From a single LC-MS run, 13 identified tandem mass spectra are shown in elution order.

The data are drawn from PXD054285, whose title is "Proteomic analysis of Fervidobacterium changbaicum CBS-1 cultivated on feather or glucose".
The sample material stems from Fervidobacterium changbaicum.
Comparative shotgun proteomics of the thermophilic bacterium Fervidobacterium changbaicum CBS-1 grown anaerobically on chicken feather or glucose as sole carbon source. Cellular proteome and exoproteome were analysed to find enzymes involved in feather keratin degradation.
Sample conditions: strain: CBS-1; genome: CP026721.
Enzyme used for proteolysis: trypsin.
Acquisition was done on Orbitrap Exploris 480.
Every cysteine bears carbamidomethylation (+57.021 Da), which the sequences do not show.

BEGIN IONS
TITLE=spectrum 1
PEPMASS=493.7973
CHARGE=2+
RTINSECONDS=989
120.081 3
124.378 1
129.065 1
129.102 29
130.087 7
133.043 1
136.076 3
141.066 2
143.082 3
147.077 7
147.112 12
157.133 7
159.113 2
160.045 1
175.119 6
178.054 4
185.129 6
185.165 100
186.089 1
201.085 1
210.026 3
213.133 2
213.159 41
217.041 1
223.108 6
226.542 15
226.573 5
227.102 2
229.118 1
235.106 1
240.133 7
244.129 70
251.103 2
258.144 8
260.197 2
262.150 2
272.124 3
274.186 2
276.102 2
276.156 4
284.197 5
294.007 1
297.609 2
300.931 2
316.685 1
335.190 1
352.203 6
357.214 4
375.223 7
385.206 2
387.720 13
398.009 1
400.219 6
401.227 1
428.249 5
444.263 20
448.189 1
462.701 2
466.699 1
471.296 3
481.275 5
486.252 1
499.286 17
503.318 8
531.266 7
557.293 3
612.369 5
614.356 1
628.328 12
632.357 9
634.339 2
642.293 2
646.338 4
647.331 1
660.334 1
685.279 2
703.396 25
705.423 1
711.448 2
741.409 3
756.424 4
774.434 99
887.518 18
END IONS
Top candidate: VLAAEKVEK
P(correct): 0.99
Alternatives: none close
Chemical formula: C44H79N11O14; Precursor error: -0.8 ppm; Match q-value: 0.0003; Organism: Fervidobacterium changbaicum
Ions assigned: 147.11 -> y1 +K | 276.16 -> y2 +E | 375.22 -> y3 +V | 503.32 -> y4 +K | 632.36 -> y5 +E | 316.69 -> y5++ | 703.40 -> y6 +A | 352.20 -> y6++ | 774.43 -> y7 +A | 387.72 -> y7++ | 887.52 -> y8 +L | 444.26 -> y8++ | 213.16 -> b2 +VL | 284.20 -> b3 +A | 612.37 -> b6 +AEK | 129.10 -> y1-H2O | 130.09 -> y1-NH3 | 258.14 -> y2-H2O | 357.21 -> y3-H2O | 614.36 -> y5-H2O | 756.42 -> y7-H2O | 185.17 -> a2 | 143.08 -> internal-AA | 157.13 -> internal-LA-CO | 185.13 -> internal-LA | 201.09 -> internal-AE | 229.12 -> internal-VE | 272.12 -> internal-AAE | 385.21 -> internal-LAAE | 400.22 -> internal-AAEK | 428.25 -> internal-AEKV | 486.25 -> internal-EKVE

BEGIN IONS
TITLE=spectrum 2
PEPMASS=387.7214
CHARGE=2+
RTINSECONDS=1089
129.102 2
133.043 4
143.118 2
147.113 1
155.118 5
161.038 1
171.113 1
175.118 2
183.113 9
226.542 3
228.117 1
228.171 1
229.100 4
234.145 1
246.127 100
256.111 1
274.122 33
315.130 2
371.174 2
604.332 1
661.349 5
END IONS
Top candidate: IGEQISK
P(correct): 0.90
Alternatives: none close
Chemical formula: C33H59N9O12; Precursor error: -0.1 ppm; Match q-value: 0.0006; Organism: Fervidobacterium changbaicum
Ions assigned: 147.11 -> y1 +K | 234.15 -> y2 +S | 604.33 -> y5 +EQI | 661.35 -> y6 +G | 171.11 -> b2 +IG | 129.10 -> y1-H2O | 143.12 -> a2

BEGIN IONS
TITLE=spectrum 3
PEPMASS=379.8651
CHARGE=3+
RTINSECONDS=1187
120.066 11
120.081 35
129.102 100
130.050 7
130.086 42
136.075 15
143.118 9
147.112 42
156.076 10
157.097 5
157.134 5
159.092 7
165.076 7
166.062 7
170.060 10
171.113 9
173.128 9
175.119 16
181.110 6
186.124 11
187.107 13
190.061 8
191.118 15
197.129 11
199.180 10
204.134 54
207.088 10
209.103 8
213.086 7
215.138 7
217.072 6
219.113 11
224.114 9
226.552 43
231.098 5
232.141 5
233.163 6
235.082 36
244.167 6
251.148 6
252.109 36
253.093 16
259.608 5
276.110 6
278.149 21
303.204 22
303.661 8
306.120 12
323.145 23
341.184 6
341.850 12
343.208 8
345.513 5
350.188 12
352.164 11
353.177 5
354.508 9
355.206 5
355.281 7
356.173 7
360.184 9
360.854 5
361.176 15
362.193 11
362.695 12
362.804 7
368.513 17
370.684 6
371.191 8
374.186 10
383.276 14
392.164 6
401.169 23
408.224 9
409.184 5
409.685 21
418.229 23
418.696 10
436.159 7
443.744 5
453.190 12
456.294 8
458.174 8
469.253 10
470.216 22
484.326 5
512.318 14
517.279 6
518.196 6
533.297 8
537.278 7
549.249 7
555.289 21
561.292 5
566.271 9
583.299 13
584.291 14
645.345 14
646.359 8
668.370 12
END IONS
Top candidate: NHAFLHDVGK
P(correct): 0.99
Alternatives: none close
Chemical formula: C51H76N16O14; Precursor error: +0.7 ppm; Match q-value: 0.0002; Organism: Fervidobacterium changbaicum
Ions assigned: 147.11 -> y1 +K | 204.13 -> y2 +G | 303.20 -> y3 +V | 418.23 -> y4 +D | 555.29 -> y5 +H | 278.15 -> y5++ | 668.37 -> y6 +L | 408.22 -> y7++ +F | 443.74 -> y8++ +A | 341.85 -> y9+++ +H | 252.11 -> b2 +NH | 323.15 -> b3 +A | 470.22 -> b4 +F | 583.30 -> b5 +L | 129.10 -> y1-H2O | 130.09 -> y1-NH3 | 186.12 -> y2-H2O | 187.11 -> y2-NH3 | 537.28 -> y5-H2O | 235.08 -> b2-NH3 | 306.12 -> b3-NH3 | 453.19 -> b4-NH3 | 566.27 -> b5-NH3 | 352.16 -> b6-NH3++ | 409.69 -> b7-NH3++ | 224.11 -> a2 | 374.19 -> prec-NH3+++ | 157.10 -> internal-VG | 181.11 -> internal-HA-CO | 191.12 -> internal-AF-CO | 209.10 -> internal-HA | 219.11 -> internal-AF | 251.15 -> internal-LH | 253.09 -> internal-HD | 356.17 -> internal-HAF | 409.18 -> internal-HDVG | 469.25 -> internal-HAFL | 120.08 -> Imm-F

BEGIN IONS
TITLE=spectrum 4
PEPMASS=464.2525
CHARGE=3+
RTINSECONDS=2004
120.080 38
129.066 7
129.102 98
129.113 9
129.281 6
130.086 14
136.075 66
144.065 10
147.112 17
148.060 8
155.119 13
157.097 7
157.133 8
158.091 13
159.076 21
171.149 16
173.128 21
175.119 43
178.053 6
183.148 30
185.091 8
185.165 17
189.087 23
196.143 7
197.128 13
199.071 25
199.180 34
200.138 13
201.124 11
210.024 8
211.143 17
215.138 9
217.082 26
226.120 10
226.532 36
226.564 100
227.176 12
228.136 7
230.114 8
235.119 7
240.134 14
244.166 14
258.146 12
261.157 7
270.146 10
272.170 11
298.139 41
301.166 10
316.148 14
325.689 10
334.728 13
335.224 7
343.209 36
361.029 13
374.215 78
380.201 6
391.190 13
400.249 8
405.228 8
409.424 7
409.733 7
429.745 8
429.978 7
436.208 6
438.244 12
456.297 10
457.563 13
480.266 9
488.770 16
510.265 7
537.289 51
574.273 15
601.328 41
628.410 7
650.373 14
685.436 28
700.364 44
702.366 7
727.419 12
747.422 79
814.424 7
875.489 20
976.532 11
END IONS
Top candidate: DTVVTGAPLGHPAR
P(correct): 0.99
Alternatives: none close
Chemical formula: C60H99N19O19; Precursor error: -0.6 ppm; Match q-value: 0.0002; Organism: Fervidobacterium changbaicum
Ions assigned: 175.12 -> y1 +R | 343.21 -> y3 +PA | 480.27 -> y4 +H | 537.29 -> y5 +G | 650.37 -> y6 +L | 325.69 -> y6++ | 747.42 -> y7 +P | 374.22 -> y7++ | 409.73 -> y8++ +A | 875.49 -> y9 +G | 438.24 -> y9++ | 976.53 -> y10 +T | 488.77 -> y10++ | 217.08 -> b2 +DT | 316.15 -> b3 +V | 158.09 -> y1-NH3 | 199.07 -> b2-H2O | 298.14 -> b3-H2O | 189.09 -> a2 | 226.12 -> internal-GAP | 230.11 -> internal-TGA | 240.13 -> internal-VTG-H2O | 258.15 -> internal-VTG | 129.11 -> Imm-R

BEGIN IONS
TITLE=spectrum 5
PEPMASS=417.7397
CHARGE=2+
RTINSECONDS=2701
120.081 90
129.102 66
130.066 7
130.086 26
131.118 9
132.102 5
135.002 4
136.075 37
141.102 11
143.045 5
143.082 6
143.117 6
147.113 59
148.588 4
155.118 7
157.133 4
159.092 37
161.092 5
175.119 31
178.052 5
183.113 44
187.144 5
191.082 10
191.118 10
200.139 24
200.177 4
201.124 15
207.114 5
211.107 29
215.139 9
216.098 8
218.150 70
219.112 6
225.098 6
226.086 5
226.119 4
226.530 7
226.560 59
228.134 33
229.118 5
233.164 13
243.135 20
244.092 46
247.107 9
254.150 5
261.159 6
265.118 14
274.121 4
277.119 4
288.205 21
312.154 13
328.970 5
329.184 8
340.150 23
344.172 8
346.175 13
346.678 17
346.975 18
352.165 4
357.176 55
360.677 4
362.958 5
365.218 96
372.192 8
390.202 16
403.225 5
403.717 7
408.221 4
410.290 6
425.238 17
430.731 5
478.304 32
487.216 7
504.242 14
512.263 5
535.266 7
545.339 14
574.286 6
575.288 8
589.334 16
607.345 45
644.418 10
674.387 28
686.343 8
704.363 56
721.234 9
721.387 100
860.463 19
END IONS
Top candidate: LNELFAK
P(correct): 0.99
Alternatives: none close
Chemical formula: C39H63N9O11; Precursor error: +0.2 ppm; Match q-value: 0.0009; Organism: Fervidobacterium changbaicum
Ions assigned: 147.11 -> y1 +K | 218.15 -> y2 +A | 365.22 -> y3 +F | 478.30 -> y4 +L | 607.35 -> y5 +E | 721.39 -> y6 +N | 228.13 -> b2 +LN | 357.18 -> b3 +E | 129.10 -> y1-H2O | 130.09 -> y1-NH3 | 201.12 -> y2-NH3 | 589.33 -> y5-H2O | 704.36 -> y6-NH3 | 211.11 -> b2-NH3 | 340.15 -> b3-NH3 | 200.14 -> a2 | 329.18 -> a3 | 191.12 -> internal-FA-CO | 215.14 -> internal-EL-CO | 216.10 -> internal-NE-CO | 219.11 -> internal-FA | 233.16 -> internal-LF-CO | 243.14 -> internal-EL | 244.09 -> internal-NE | 261.16 -> internal-LF | 372.19 -> internal-ELF-H2O | 390.20 -> internal-ELF | 504.24 -> internal-NELF | 120.08 -> Imm-F

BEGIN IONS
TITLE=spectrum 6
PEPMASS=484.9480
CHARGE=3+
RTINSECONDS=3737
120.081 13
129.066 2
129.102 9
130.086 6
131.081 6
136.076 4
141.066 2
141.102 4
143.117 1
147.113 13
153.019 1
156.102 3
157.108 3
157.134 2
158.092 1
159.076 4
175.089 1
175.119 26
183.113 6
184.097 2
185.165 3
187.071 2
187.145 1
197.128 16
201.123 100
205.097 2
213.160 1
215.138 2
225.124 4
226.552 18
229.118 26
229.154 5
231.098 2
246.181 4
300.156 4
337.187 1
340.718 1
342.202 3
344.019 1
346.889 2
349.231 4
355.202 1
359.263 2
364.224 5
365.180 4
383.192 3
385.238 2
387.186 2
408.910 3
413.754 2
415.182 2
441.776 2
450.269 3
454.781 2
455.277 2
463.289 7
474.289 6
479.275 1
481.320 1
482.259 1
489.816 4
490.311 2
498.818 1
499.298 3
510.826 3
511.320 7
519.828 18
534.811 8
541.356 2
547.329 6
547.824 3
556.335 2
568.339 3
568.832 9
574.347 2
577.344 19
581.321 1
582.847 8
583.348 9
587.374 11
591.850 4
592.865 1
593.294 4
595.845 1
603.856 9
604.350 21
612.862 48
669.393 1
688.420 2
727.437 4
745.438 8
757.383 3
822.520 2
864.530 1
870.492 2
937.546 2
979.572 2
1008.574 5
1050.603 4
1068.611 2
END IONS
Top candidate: DLADIVERPLRR
P(correct): 0.99
Alternatives: none close
Chemical formula: C62H109N21O19; Precursor error: +0.9 ppm; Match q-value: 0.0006; Organism: Fervidobacterium changbaicum
Ions assigned: 175.12 -> y1 +R | 541.36 -> y4 +PLR | 349.23 -> y5++ +R | 413.75 -> y6++ +E | 463.29 -> y7++ +V | 519.83 -> y8++ +I | 577.34 -> y9++ +D | 612.86 -> y10++ +A | 408.91 -> y10+++ | 229.12 -> b2 +DL | 300.16 -> b3 +A | 415.18 -> b4 +D | 157.11 -> y1-H2O | 158.09 -> y1-NH3 | 340.72 -> y5-NH3++ | 510.83 -> y8-H2O++ | 511.32 -> y8-NH3++ | 568.34 -> y9-H2O++ | 568.83 -> y9-NH3++ | 603.86 -> y10-H2O++ | 604.35 -> y10-NH3++ | 201.12 -> a2 | 387.19 -> a4 | 479.28 -> prec-NH3+++ | 159.08 -> internal-AD-CO | 185.17 -> internal-IV-CO | 187.07 -> internal-AD | 213.16 -> internal-IV | 342.20 -> internal-IVE

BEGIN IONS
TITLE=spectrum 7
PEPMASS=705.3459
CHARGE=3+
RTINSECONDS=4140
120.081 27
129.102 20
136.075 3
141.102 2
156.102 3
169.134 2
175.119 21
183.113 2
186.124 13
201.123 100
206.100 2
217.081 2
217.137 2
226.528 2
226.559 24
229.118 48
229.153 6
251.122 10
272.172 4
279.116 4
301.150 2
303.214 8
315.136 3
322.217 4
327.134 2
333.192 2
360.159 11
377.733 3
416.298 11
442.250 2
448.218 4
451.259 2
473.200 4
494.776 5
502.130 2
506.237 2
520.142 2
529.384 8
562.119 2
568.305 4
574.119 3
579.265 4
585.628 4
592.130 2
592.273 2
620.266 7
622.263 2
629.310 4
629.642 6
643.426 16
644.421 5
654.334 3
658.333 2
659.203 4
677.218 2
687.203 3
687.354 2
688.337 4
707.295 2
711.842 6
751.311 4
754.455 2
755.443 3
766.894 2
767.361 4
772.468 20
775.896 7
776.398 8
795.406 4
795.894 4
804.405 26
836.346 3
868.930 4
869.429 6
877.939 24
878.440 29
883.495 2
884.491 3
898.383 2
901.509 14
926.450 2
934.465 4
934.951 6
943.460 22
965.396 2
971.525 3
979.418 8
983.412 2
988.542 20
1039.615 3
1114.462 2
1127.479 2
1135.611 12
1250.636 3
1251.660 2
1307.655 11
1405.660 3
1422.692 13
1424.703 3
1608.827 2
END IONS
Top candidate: DIMFGKDGDFSEENLIKR
P(correct): 0.99
Alternatives: none close
Chemical formula: C92H144N24O31S; Precursor error: +0.4 ppm; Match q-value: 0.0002; Organism: Fervidobacterium changbaicum
Ions assigned: 175.12 -> y1 +R | 303.21 -> y2 +K | 416.30 -> y3 +I | 529.38 -> y4 +L | 643.43 -> y5 +N | 322.22 -> y5++ | 772.47 -> y6 +E | 901.51 -> y7 +E | 451.26 -> y7++ | 988.54 -> y8 +S | 494.78 -> y8++ | 1135.61 -> y9 +F | 568.31 -> y9++ | 1250.64 -> y10 +D | 1307.66 -> y11 +G | 654.33 -> y11++ | 1422.69 -> y12 +D | 711.84 -> y12++ | 775.90 -> y13++ +K | 804.41 -> y14++ +G | 877.94 -> y15++ +F | 585.63 -> y15+++ | 943.46 -> y16++ +M | 629.31 -> y16+++ | 229.12 -> b2 +DI | 360.16 -> b3 +M | 979.42 -> b9 | 754.46 -> y6-H2O | 755.44 -> y6-NH3 | 377.73 -> y6-H2O++ | 883.50 -> y7-H2O | 884.49 -> y7-NH3 | 442.25 -> y7-H2O++ | 971.53 -> y8-NH3 | 1405.66 -> y12-NH3 | 766.89 -> y13-H2O++ | 795.41 -> y14-H2O++ | 795.89 -> y14-NH3++ | 868.93 -> y15-H2O++ | 869.43 -> y15-NH3++ | 934.95 -> y16-NH3++ | 201.12 -> a2 | 186.12 -> internal-GK | 217.08 -> internal-SE | 251.12 -> internal-MF-CO | 279.12 -> internal-MF | 301.15 -> internal-GKD | 333.19 -> internal-FGK | 448.22 -> internal-FGKD | 120.08 -> Imm-F | 629.64 -> y16+++ M+1 | 776.40 -> y13++ M+1 | 878.44 -> y15++ M+1

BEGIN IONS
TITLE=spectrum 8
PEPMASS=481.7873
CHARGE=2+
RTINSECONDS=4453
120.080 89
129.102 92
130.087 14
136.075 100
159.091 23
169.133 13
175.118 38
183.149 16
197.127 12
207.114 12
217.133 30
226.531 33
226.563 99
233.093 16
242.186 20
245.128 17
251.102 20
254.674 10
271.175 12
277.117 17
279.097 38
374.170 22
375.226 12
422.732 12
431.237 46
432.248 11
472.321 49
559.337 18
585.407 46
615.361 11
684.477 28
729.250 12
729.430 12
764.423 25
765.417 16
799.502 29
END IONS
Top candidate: YDVIAIIR
P(correct): 0.99
Alternatives: none close
Chemical formula: C45H75N11O12; Precursor error: +0.4 ppm; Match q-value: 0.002; Organism: Fervidobacterium changbaicum
Ions assigned: 175.12 -> y1 +R | 472.32 -> y4 +AII | 585.41 -> y5 +I | 684.48 -> y6 +V | 799.50 -> y7 +D | 279.10 -> b2 +YD | 271.18 -> y2-NH3 | 251.10 -> a2 | 136.08 -> Imm-Y

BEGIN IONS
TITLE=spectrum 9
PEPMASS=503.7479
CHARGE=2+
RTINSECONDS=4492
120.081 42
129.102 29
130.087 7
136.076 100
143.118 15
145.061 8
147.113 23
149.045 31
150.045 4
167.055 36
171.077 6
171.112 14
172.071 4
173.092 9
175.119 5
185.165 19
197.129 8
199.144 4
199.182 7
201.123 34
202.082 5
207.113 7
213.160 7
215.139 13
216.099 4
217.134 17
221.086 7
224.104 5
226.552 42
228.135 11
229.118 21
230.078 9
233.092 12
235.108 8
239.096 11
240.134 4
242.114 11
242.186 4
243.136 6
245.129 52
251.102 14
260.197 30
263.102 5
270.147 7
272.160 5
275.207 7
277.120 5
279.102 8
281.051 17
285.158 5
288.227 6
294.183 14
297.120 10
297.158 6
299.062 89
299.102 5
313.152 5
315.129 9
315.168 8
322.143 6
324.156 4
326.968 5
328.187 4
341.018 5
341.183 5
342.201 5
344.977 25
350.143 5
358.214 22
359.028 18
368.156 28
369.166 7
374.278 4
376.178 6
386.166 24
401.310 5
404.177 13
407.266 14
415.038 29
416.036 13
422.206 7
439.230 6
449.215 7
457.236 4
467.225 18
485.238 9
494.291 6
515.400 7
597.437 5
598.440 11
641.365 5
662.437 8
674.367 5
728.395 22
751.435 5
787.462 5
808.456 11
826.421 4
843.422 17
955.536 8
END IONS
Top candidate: YDSFSLFK
P(correct): 0.99
Alternatives: none close
Chemical formula: C49H67N9O14; Precursor error: +0.5 ppm; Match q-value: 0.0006; Organism: Fervidobacterium changbaicum
Ions assigned: 147.11 -> y1 +K | 294.18 -> y2 +F | 407.27 -> y3 +L | 494.29 -> y4 +S | 641.37 -> y5 +F | 728.40 -> y6 +S | 843.42 -> y7 +D | 279.10 -> b2 +YD | 129.10 -> y1-H2O | 130.09 -> y1-NH3 | 251.10 -> a2 | 120.08 -> Imm-F | 136.08 -> Imm-Y

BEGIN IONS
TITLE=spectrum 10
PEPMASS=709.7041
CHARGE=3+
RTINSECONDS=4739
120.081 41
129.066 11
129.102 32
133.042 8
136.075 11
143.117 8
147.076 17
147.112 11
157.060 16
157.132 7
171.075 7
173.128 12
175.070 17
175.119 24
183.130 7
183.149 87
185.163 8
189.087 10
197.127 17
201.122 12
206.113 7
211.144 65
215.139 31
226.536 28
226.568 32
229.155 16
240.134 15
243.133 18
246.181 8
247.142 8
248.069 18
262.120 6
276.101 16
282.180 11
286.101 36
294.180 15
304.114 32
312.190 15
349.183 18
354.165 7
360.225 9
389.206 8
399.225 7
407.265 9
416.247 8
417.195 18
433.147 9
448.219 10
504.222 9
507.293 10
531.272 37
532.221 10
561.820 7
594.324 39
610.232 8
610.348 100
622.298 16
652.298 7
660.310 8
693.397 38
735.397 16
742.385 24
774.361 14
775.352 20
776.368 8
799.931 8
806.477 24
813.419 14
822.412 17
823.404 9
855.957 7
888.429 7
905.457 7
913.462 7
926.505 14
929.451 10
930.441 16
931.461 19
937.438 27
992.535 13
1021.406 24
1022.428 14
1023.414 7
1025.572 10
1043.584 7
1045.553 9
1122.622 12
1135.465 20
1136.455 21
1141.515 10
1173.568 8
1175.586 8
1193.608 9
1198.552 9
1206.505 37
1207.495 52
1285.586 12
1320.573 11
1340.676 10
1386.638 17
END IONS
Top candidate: SSEIIEKFSNGELVSFNVK
P(correct): 0.99
Alternatives: none close
Chemical formula: C95H151N23O32; Precursor error: +0.4 ppm; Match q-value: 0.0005; Organism: Fervidobacterium changbaicum
Ions assigned: 147.11 -> y1 +K | 246.18 -> y2 +V | 360.23 -> y3 +N | 507.29 -> y4 +F | 594.32 -> y5 +S | 693.40 -> y6 +V | 806.48 -> y7 +L | 992.54 -> y9 +GE | 1193.61 -> y11 +SN | 1340.68 -> y12 +F | 855.96 -> y15++ +IEK | 175.07 -> b2 +SS | 304.11 -> b3 +E | 417.20 -> b4 +I | 129.10 -> y1-H2O | 229.16 -> y2-NH3 | 1175.59 -> y11-H2O | 157.06 -> b2-H2O | 286.10 -> b3-H2O | 147.08 -> a2 | 389.21 -> a4 | 399.23 -> internal-GELV | 448.22 -> internal-VSFN | 120.08 -> Imm-F

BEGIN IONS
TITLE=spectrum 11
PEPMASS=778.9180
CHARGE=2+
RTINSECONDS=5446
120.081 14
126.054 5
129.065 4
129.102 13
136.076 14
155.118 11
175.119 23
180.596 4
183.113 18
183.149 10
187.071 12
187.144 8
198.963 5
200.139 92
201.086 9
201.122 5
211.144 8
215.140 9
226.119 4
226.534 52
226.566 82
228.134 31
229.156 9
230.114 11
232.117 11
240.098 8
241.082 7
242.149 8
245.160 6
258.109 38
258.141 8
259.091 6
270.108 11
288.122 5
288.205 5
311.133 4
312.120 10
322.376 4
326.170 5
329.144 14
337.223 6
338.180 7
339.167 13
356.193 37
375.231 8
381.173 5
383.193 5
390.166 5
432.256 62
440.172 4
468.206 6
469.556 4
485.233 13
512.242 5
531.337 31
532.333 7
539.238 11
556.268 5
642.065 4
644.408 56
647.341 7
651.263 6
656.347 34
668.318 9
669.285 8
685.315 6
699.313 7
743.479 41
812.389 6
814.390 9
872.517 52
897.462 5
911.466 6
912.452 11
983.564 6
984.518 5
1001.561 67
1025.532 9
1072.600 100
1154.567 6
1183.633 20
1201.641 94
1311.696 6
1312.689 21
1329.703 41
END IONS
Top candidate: NLQEAEEVLVGSLR
P(correct): 0.99
Alternatives: none close
Chemical formula: C66H113N19O24; Precursor error: +0.6 ppm; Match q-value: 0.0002; Organism: Fervidobacterium changbaicum
Ions assigned: 175.12 -> y1 +R | 288.21 -> y2 +L | 375.23 -> y3 +S | 432.26 -> y4 +G | 644.41 -> y6 +LV | 743.48 -> y7 +V | 872.52 -> y8 +E | 1001.56 -> y9 +E | 1072.60 -> y10 +A | 1201.64 -> y11 +E | 1329.70 -> y12 +Q | 228.13 -> b2 +NL | 356.19 -> b3 +Q | 485.23 -> b4 +E | 556.27 -> b5 +A | 685.32 -> b6 +E | 1183.63 -> y11-H2O | 1311.70 -> y12-H2O | 656.35 -> y12-H2O++ | 338.18 -> b3-H2O | 339.17 -> b3-NH3 | 468.21 -> b4-NH3 | 200.14 -> a2 | 183.11 -> internal-SL-H2O | 201.09 -> internal-EA | 201.12 -> internal-SL | 230.11 -> internal-QE-CO | 240.10 -> internal-QE-H2O | 241.08 -> internal-EE-H2O | 242.15 -> internal-LQ | 258.11 -> internal-QE | 259.09 -> internal-EE | 311.13 -> internal-QEA-H2O | 329.14 -> internal-QEA

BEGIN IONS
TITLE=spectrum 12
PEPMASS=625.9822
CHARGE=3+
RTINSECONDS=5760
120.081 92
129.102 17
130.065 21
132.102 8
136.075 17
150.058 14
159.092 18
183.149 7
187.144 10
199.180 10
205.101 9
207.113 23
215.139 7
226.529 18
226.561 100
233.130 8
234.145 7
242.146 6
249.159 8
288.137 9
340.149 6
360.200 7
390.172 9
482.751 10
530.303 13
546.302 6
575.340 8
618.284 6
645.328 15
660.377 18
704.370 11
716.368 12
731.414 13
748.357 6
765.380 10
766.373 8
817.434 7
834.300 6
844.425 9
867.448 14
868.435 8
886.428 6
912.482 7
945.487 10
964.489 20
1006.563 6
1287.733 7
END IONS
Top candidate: KYTWWFPYELDISK
P(correct): 0.90
Alternatives: none close
Chemical formula: C94H126N18O23; Precursor error: +0.2 ppm; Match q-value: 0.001; Organism: Fervidobacterium changbaicum
Ions assigned: 234.15 -> y2 +SK | 575.34 -> y5 +LDI | 704.37 -> y6 +E | 867.45 -> y7 +Y | 964.49 -> y8 +P | 482.75 -> y8++ | 765.38 -> b5 | 129.10 -> y1-H2O | 748.36 -> b5-NH3 | 120.08 -> Imm-F | 136.08 -> Imm-Y | 159.09 -> Imm-W

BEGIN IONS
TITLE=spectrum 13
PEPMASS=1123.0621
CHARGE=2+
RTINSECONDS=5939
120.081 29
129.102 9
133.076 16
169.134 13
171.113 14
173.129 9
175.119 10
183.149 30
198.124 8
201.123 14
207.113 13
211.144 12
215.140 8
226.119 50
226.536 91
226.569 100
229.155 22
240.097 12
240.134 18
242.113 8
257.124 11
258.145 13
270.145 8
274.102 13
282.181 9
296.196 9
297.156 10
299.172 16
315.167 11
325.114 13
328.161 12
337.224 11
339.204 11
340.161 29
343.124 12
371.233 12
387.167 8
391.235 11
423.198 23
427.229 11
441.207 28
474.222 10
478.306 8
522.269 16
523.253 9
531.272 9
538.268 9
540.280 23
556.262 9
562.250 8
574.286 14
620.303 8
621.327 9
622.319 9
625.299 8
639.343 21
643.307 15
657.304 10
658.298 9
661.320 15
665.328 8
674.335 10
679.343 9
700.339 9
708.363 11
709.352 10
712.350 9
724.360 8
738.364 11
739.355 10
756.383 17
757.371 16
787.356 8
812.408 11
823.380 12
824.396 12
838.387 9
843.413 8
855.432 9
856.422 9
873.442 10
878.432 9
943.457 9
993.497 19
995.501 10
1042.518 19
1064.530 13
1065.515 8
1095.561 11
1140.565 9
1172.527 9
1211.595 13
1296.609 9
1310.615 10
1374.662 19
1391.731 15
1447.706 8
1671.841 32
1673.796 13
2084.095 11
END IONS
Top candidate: VAQQFPTVYFAGIDIDFEGK
P(correct): 0.90
Alternatives: none close
Chemical formula: C106H153N23O31; Precursor error: -0.3 ppm; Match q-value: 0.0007; Organism: Fervidobacterium changbaicum
Ions assigned: 708.36 -> y6 | 823.38 -> y7 +D | 993.50 -> y9 +GI | 1064.53 -> y10 +A | 1211.60 -> y11 +F | 1374.66 -> y12 +Y | 1671.84 -> y15 +PTV | 171.11 -> b2 +VA | 299.17 -> b3 +Q | 427.23 -> b4 +Q | 129.10 -> y1-H2O | 315.17 -> y3-H2O | 120.08 -> Imm-F